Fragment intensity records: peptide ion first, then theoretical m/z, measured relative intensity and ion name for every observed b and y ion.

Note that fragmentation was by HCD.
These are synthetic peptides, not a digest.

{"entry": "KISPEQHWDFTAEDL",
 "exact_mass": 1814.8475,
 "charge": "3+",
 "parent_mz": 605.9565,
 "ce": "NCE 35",
 "mass_to_charge": [132.1019,242.1863,247.1288,329.2183,376.1714,410.7192,503.7589,548.2562,555.3137,561.2723,634.8066,683.3723,685.3304,720.8489,785.3702,820.4312,842.8837,1006.5105,1121.5375,1268.6058],
 "h": [100,16,74,19,2,3,6,1,4,52,19,4,21,14,7,16,8,4,7,2],
 "ion": ["y1","b2","y2","b3","y3","b7²⁺","b8²⁺","y5","b5","b9²⁺","b10²⁺","b6","b11²⁺","b12²⁺","b13²⁺","b7","b14²⁺","b8","b9","b10"]}

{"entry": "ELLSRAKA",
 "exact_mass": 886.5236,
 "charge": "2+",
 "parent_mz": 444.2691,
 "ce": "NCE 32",
 "mass_to_charge": [218.1499,243.1339,266.6637,289.1870,323.2057,379.7478,399.7452,445.2881,532.3202,599.3511,645.4042,670.3882,758.4883,798.4832],
 "h": [5,16,2,2,12,8,14,7,63,2,100,3,7,3],
 "ion": ["y2","b2","y5²⁺","y3","y6²⁺","y7²⁺","b7²⁺","y4","y5","b5","y6","b6","y7","b7"]}

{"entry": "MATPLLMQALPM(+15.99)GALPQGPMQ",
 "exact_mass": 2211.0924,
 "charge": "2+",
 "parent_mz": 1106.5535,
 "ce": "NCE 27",
 "mass_to_charge": [147.0764,278.1169,375.1697,432.1911,514.2694,560.2497,627.3535,657.3025,758.3939,770.3865,886.4525,957.4896,1070.5737,1142.5333,1255.6173,1442.7205,1454.7130,1555.8044,1780.9158,1837.9373],
 "h": [4,2,12,23,2,2,5,100,6,10,5,17,26,58,4,5,3,11,1,1],
 "ion": ["y1","y2","y3","y4","b5","y5","b6","y6","b7","y7","b8","b9","b10","y11","y12","b14","y14","b15","b17","b18"]}

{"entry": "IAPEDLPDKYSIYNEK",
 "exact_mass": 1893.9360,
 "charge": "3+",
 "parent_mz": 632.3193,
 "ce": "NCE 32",
 "mass_to_charge": [147.1128,185.1284,276.1554,282.1812,390.1983,458.7242,522.7717,526.2507,553.2617,580.2852,628.8115,666.3457,685.3535,742.8670,753.3777,807.3883,855.9147,891.4332,916.4411,1044.5360,1159.5630,1256.6157,1369.6998,1484.7268,1613.7693],
 "h": [32,76,19,3,49,5,15,8,55,5,64,24,33,37,74,41,100,18,47,10,10,47,4,4,1],
 "ion": ["y1","b2","y2","b3","y3","y7²⁺","y8²⁺","b5","y4","y9²⁺","y10²⁺","y5","y11²⁺","y12²⁺","y6","y13²⁺","y14²⁺","y15²⁺","y7","y8","y9","y10","y11","y12","y13"]}

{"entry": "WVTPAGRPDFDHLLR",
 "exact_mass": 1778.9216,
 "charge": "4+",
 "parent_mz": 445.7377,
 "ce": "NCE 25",
 "mass_to_charge": [175.1190,269.6766,286.1550,288.2030,327.1901,387.2027,400.7243,401.2871,465.2494,484.2554,498.9319,506.7642,538.3460,613.3254,648.8440,697.3704,747.8942,800.4413],
 "h": [3,8,7,5,1,2,4,6,100,3,31,1,7,8,22,50,3,1],
 "ion": ["y1","y4²⁺","b2","y2","y5²⁺","b3","y6²⁺","y3","y12³⁺","b4","y13³⁺","y8²⁺","y4","y10²⁺","y11²⁺","y12²⁺","y13²⁺","y6"]}